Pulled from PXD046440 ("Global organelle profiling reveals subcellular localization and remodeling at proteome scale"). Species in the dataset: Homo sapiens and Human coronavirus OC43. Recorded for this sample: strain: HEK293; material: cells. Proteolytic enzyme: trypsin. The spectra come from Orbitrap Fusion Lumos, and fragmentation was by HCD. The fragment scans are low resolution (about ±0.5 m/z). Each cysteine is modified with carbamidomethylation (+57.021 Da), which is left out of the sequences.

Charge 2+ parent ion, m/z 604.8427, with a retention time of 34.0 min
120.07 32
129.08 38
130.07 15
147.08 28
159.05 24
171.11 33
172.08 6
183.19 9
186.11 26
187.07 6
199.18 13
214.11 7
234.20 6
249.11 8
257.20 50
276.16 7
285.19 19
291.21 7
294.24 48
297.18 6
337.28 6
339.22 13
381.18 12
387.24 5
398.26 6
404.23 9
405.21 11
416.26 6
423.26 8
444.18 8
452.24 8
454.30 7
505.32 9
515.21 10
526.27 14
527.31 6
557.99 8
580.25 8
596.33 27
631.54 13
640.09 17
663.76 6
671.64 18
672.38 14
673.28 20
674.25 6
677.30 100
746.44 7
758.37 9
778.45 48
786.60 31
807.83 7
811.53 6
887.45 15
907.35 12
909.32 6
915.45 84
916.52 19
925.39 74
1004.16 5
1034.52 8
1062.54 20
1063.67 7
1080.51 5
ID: RLQQFLEFK
Reliability: almost certain, 99%
Close rivals: none found
Modifications: none | Formula: C57H89N15O14 | Calculated monoisotopic mass: 1207.6713 Da | Precursor mass error: -0.4 ppm | Bond coverage: 6 of 8 | From protein: Nucleoporin NDC1 (NDC1, Q9BTX1) | Residues: 665-673 | Taxon: Homo sapiens | Observed mass: 1207.671 Da
Fragment matches: 120.07 (imm(F)) | 129.08 (a1 or y1-H2O) | 147.08 (y1) | 276.16 (y2-H2O) | 294.24 (y2) | 381.18 (b3-NH3) | 398.26 (b3) | 405.21 (y3-H2O) | 423.26 (y3) | 526.27 (b4) | 527.31 (b4 isotope) | 673.28 (b5) | 674.25 (b5 isotope) | 786.60 (b6) | 811.53 (y6) | 887.45 (a7) | 915.45 (b7) | 916.52 (b7 isotope) | 1034.52 (y8-H2O or a8) | 1062.54 (b8) | 1063.67 (b8 isotope)